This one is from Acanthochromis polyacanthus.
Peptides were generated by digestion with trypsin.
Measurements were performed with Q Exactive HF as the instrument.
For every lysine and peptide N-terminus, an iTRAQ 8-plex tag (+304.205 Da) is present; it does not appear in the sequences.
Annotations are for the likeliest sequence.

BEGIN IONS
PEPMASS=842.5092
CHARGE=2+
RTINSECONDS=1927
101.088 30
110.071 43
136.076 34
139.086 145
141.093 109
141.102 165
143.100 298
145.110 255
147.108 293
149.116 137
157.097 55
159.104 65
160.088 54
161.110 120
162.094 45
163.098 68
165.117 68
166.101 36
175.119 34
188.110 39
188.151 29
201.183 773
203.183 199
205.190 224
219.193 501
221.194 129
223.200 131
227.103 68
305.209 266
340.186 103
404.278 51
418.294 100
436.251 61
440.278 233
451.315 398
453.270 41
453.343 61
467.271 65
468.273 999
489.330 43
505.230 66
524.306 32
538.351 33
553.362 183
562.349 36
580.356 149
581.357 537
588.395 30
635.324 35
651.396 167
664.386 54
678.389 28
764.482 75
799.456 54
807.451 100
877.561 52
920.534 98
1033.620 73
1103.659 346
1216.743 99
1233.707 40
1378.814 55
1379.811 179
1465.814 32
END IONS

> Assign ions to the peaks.
451.315 y1+ +K, 580.356 y2+ +E, 651.396 y3+ +A, 764.482 y4+ +L, 877.561 y5+ +L, 1103.659 y7+ +PE, 1216.743 y8+ +L, 468.273 b1+ +Y, 581.357 b2+ +L, 807.451 b4+ +PE, 920.534 b5+ +L, 1033.620 b6+ +L, 1233.707 b8+ +AE, 562.349 y2-H2O+, 440.278 a1+, 553.362 a2+, 340.186 internal LPE, 453.270 internal LPEL, 524.306 internal PELLA, 136.076 imm Y, 305.209 whole tag

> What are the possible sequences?
YLPELLAEK
Confidence: 99%